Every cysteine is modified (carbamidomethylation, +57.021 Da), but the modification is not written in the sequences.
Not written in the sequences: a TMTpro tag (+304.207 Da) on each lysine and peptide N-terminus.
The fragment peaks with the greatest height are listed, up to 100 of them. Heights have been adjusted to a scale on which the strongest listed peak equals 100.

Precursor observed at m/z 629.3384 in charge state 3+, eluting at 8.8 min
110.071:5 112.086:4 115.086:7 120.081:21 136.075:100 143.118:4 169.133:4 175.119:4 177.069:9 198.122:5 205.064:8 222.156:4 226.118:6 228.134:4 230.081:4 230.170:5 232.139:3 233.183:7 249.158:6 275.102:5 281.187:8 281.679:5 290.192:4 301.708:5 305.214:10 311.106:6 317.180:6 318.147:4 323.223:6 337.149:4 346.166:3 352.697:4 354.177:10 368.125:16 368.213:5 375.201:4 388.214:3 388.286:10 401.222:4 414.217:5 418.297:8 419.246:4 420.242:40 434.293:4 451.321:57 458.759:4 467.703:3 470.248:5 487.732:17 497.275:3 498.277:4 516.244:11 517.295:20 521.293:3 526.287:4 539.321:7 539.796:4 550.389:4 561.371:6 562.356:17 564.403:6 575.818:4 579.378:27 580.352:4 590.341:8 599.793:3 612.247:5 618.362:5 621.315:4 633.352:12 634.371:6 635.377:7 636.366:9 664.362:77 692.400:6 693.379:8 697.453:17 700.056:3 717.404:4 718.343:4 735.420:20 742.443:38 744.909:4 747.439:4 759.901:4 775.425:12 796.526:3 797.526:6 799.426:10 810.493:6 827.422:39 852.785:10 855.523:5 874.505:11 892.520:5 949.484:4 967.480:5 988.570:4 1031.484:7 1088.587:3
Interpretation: DPFYM(+15.99)GLYQK - almost certain
Monoisotopic mass: 1884.9941 Da | Precursor mass error: -0.4 ppm | Bond coverage: 8 of 9 | Source protein: NAD-dependent malic enzyme, mitochondrial (ME2, P23368) | Residues: 215-224 | Residues the ladder does not order: M5-G6
Fragment ions: 120.08 imm(F), 136.08 imm(Y), 177.07 internal M(+15.99)G-CO, 205.06 internal M(+15.99)G, 281.68 y2-NH3++, 290.19 y2++, 305.21 tag ion, 311.11 internal YM(+15.99), 318.15 internal M(+15.99)GL, 368.13 internal YM(+15.99)G, 420.24 b1, 434.29 y1-NH3, 451.32 y1, 517.30 b2, 561.37 y2-H2O, 562.36 y2-NH3, 579.38 y2, 612.25 internal PFYM(+15.99)G, 636.37 a3, 664.36 b3, 742.44 y3, 799.43 a4, 827.42 b4, 855.52 y4, 967.48 b6-CH4SO, 1031.48 b6

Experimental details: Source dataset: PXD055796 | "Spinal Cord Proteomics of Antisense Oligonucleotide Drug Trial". Species: Homo sapiens. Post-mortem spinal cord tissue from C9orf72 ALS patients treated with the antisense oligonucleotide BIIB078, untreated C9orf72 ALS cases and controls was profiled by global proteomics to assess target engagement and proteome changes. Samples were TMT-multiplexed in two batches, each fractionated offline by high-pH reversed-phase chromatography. Sample conditions: run type: fraction series; material: spinal cord tissue; extract: high-pH reversed-phase peptide fraction; fraction: 05. Digested with trypsin. How were the spectra acquired? On Orbitrap Astral, using HCD.